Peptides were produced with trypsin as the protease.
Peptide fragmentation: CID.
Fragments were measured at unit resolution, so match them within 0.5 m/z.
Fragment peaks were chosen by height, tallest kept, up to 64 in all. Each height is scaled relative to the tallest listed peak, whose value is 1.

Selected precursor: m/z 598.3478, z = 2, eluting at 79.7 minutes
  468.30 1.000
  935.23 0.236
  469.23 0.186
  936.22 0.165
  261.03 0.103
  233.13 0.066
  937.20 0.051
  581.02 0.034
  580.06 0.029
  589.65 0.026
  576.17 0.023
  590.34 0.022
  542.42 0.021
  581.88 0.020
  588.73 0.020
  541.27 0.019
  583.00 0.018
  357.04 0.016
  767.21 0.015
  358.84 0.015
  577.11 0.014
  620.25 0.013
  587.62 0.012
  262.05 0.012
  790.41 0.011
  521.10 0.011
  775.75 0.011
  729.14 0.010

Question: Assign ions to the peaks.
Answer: 233.13 a2, 261.03 b2, 468.30 y8²⁺, 576.17 b5, 935.23 y8

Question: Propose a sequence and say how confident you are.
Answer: IFPAFVNFLK - 99%

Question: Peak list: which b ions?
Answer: b2 and b5.